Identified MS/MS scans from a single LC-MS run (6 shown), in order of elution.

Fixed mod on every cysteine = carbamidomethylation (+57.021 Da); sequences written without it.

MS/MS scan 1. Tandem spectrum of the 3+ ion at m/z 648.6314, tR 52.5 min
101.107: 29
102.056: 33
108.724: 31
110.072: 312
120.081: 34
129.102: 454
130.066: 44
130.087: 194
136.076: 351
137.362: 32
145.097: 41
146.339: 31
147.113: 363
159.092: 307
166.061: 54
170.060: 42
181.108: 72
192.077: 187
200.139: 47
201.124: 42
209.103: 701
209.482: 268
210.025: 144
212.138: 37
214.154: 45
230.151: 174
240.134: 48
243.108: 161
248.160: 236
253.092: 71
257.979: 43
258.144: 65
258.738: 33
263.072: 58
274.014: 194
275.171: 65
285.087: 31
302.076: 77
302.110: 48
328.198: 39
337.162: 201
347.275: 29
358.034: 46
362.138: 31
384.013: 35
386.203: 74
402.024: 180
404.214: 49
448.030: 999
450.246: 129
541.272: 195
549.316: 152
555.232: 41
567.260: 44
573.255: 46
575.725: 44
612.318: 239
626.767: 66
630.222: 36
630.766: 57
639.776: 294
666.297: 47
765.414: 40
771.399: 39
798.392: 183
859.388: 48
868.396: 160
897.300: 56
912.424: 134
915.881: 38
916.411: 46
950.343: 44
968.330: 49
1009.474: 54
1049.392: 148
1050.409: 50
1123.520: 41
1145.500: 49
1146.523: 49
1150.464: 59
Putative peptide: AHQLVM(+15.99)DGYNWAHEQK selected as M+1 [99%]
Peak annotations: Imm-K (101.11) | Imm-E (102.06) | Imm-H (110.07) | y1-H2O+ (129.10) | y1-NH3+ (130.09) | Imm-Y (136.08) | y1+ (147.11) | Imm-W (159.09) | a2+ (181.11) | b2+ (209.10) | y2-NH3+ (258.14) | int. M(+15.99)D (263.07) | y2+ (275.17) | b3+ (337.16) | int. VM(+15.99)D (362.14) | y3-H2O+ (386.20) | y3+ (404.21) | b4+ (450.25) | y4+ (541.27) | b5+ (549.32) | b10++ (573.26) | y5+ (612.32) | b11++ (666.30) | y6+ (798.39) | y14-NH3++ (859.39) | b8+ (868.40) | y7+ (912.42) | b10+ (1145.50)

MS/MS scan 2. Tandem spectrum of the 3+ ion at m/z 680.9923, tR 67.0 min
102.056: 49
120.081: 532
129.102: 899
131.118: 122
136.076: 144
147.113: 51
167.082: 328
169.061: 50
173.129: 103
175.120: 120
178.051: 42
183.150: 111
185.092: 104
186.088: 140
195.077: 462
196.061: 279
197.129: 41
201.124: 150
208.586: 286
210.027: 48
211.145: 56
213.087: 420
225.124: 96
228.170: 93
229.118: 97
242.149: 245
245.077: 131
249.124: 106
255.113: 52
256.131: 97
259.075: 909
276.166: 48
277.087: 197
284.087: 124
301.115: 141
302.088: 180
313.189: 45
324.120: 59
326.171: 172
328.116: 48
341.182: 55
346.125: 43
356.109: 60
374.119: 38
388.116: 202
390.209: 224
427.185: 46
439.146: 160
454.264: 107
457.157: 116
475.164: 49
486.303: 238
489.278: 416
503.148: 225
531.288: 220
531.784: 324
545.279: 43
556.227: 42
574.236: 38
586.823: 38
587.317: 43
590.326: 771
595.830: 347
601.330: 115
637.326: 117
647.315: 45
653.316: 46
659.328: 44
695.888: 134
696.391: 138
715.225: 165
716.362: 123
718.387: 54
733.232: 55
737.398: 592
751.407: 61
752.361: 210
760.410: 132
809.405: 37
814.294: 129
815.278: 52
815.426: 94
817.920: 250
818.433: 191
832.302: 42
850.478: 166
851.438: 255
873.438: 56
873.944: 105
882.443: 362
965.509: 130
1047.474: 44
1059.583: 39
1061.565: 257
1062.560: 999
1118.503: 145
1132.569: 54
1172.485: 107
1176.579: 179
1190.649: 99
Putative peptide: EM(+15.99)EDETVKPDIFTVNTR selected as M+1 [99%]
Peak annotations: a1+ (102.06) | Imm-F (120.08) | int. TV-CO (173.13) | y1+ (175.12) | int. TV (201.12) | b2-CH4SO+ (213.09) | int. VK (228.17) | int. DI (229.12) | int. ED (245.08) | int. FT (249.12) | b2-H2O+ (259.08) | y2+ (276.17) | b2+ (277.09) | int. PDI (326.17) | int. DET-H2O (328.12) | int. KPD (341.18) | int. DET (346.13) | int. EDE-H2O (356.11) | int. EDE (374.12) | b3-H2O+ (388.12) | y3+ (390.21) | int. KPDI (454.26) | b4-CH4SO+ (457.16) | int. EDET (475.16) | y4+ (489.28) | b4-H2O+ (503.15) | y9++ (531.78) | y10-H2O++ (586.82) | y10-NH3++ (587.32) | y5+ (590.33) | y10++ (595.83) | parent-CH4SO+++ (659.33) | y12++ (695.89) | y12++ isotope (696.39) | b6-H2O+ (733.23) | y6+ (737.40) | y13-H2O++ (751.41) | y13++ (760.41) | y14-NH3++ (809.41) | y14++ (817.92) | b7-H2O+ (832.30) | y7+ (850.48) | y15-H2O++ (873.44) | y15-NH3++ (873.94) | y15++ (882.44) | y8+ (965.51) | y9+ (1062.56) | b10-H2O+ (1172.49) | y10+ (1190.65)

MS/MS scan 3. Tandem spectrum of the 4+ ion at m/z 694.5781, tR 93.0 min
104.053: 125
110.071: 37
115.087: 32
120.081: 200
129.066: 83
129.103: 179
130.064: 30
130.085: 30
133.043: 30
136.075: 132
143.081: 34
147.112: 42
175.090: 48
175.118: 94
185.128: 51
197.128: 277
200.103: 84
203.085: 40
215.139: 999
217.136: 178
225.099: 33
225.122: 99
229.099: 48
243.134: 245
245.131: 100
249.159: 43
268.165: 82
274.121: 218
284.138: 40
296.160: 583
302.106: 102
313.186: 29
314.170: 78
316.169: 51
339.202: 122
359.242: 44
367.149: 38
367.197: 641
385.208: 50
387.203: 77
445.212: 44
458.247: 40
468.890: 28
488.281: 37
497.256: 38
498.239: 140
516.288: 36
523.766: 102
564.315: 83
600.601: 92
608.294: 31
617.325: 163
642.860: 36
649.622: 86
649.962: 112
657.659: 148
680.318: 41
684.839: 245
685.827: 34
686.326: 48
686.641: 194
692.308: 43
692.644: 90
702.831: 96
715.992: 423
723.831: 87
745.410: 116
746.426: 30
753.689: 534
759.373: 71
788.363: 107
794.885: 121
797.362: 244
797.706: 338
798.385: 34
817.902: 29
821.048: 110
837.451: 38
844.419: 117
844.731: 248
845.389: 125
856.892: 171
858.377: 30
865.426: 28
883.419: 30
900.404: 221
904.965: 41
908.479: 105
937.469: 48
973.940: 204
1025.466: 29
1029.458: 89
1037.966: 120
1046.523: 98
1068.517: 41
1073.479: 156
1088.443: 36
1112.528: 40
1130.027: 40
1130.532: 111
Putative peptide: EIAAMLAQFSHESGSFCYKEEIAR selected as M+1 [99%]
Peak annotations: Imm-M (104.05) | Imm-H (110.07) | int. AA-CO (115.09) | Imm-F (120.08) | Imm-C(cam) (133.04) | Imm-Y (136.08) | int. AA (143.08) | int. AM-CO (175.09) | y1+ (175.12) | int. IA (185.13) | int. AQ (200.10) | int. AM (203.09) | a2+ (215.14) | int. ML-CO (217.14) | int. SH (225.10) | b2-H2O+ (225.12) | b2+ (243.13) | int. ML (245.13) | int. AAM (274.12) | b3-H2O+ (296.16) | int. LAQ (313.19) | b3+ (314.17) | int. AML (316.17) | y3+ (359.24) | b4-H2O+ (367.20) | b4+ (385.21) | int. IAAM (387.20) | y4+ (488.28) | b5-H2O+ (498.24) | y15+++ (600.60) | y9++ (608.29) | y5+ (617.33) | y16+++ (649.62) | y16+++ isotope (649.96) | y11++ (680.32) | y17+++ (692.31) | y17+++ isotope (692.64) | y18+++ (715.99) | y12++ (723.83) | y6+ (745.41) | y19+++ (753.69) | y13++ (788.36) | y20+++ (797.36) | y21+++ (821.05) | y22+++ (844.73) | b16-NH3++ (845.39) | y14++ (856.89) | y15++ (900.40) | y7+ (908.48) | y16++ (973.94) | y17-NH3++ (1029.46) | y17++ (1037.97) | y8+ (1068.52) | y18++ (1073.48) | y19++ (1130.03) | y19++ isotope (1130.53)

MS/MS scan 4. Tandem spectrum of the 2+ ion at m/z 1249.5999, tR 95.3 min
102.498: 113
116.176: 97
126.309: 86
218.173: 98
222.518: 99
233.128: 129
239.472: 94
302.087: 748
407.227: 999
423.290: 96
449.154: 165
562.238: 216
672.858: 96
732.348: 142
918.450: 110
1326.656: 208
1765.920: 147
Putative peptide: MMEGIVATSYSPGDKFFIDPYK selected as M+2 [90%]
Peak annotations: y3+ (407.23) | b4+ (449.15) | b5+ (562.24) | b7+ (732.35) | y16++ (918.45) | y11+ (1326.66)

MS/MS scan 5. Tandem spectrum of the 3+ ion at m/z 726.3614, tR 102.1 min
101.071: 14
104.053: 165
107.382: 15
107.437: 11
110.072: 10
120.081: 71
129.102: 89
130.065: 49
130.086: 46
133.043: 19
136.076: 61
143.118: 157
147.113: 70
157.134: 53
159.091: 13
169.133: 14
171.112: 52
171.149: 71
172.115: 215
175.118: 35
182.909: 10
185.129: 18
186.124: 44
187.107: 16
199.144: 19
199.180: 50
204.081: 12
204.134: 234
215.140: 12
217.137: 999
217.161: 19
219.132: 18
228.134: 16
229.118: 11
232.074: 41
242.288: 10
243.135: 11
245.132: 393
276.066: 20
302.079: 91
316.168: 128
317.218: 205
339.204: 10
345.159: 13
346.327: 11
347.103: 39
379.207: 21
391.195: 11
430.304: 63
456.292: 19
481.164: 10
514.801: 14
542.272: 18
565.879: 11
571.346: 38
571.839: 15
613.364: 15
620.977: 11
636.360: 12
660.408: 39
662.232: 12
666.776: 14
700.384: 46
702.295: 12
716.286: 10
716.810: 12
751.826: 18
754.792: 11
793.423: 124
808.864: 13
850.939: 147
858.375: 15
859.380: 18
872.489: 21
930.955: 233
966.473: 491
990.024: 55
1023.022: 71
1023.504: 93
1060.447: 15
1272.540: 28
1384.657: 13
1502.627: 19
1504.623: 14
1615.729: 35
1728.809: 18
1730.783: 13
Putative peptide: MLACDWEEIRPDMVILGK selected as M+1 [99%]
Peak annotations: Imm-M (104.05) | y1-H2O+ (129.10) | y1-NH3+ (130.09) | Imm-C(cam) (133.04) | int. LG-CO (143.12) | y1+ (147.11) | int. LA-CO (157.13) | Imm-W (159.09) | int. LG (171.11) | int. LA (185.13) | y2-H2O+ (186.12) | y2-NH3+ (187.11) | int. AC-CO (204.08) | y2+ (204.13) | int. EI-CO (215.14) | a2+ (217.14) | int. AC (232.07) | int. EI (243.14) | b2+ (245.13) | int. CD (276.07) | b3+ (316.17) | y3+ (317.22) | int. LAC (345.16) | int. ACD (347.10) | y4+ (430.30) | y9++ (514.80) | y10++ (571.35) | y6+ (660.41) | y12++ (700.38) | y13++ (793.42) | y14++ (850.94) | y8+ (872.49) | y15++ (930.96) | y16++ (966.47) | y17++ (1023.02)

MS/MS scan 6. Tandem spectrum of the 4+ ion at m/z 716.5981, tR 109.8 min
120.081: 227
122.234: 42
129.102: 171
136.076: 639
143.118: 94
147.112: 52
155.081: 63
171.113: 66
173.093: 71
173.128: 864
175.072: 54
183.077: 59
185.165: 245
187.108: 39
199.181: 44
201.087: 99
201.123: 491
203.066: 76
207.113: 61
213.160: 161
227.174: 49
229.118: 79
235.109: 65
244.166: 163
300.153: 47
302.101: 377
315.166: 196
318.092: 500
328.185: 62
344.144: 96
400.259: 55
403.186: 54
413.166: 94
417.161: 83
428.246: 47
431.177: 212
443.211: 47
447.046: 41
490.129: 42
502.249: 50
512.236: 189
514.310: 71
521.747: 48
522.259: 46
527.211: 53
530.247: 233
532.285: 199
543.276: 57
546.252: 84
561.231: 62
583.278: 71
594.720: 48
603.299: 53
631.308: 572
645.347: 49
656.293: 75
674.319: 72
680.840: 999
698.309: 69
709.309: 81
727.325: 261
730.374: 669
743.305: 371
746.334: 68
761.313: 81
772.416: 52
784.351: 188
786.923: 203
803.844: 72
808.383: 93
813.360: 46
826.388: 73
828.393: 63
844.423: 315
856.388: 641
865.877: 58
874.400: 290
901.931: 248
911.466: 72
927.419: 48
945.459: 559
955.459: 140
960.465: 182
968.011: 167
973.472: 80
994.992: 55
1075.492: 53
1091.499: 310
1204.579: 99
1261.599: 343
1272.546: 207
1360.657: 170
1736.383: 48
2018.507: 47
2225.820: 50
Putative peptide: EAMDKGELVSDDLVVGIMDEAMNRPK selected as M+1 [99%]
Peak annotations: y1-H2O+ (129.10) | int. GI-CO (143.12) | y1+ (147.11) | int. GI (171.11) | a2+ (173.09) | int. SD-CO (175.07) | b2-H2O+ (183.08) | int. LV-CO (185.17) | int. VS (187.11) | b2+ (201.09) | int. DL-CO (201.12) | int. SD (203.07) | int. LV (213.16) | int. DL (229.12) | y2+ (244.17) | int. GEL (300.15) | int. KGE (315.17) | int. SDD (318.09) | int. DLV (328.19) | int. DDL (344.14) | y3+ (400.26) | int. VSDD (417.16) | int. SDDL (431.18) | int. DDLV (443.21) | y4+ (514.31) | b10-H2O++ (521.75) | y9++ (546.25) | y11++ (631.31) | y5+ (645.35) | y12++ (680.84) | y13++ (730.37) | b7-H2O+ (743.31) | b7+ (761.31) | y14++ (786.92) | y7-NH3+ (828.39) | y15++ (844.42) | b8-H2O+ (856.39) | b8+ (874.40) | y16++ (901.93) | y17++ (945.46) | b9-H2O+ (955.46) | y8+ (960.47) | b9+ (973.47) | y18++ (994.99) | y9+ (1091.50) | y10+ (1204.58) | y11+ (1261.60) | b12-H2O+ (1272.55) | y12+ (1360.66)

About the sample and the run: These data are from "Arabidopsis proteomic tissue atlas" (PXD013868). The origin of the sample is Arabidopsis thaliana. The sample: strain: Columbia-0; genotype: wild type. Digested with trypsin. Spectra were acquired by HCD fragmentation; the instrument was Q Exactive HF.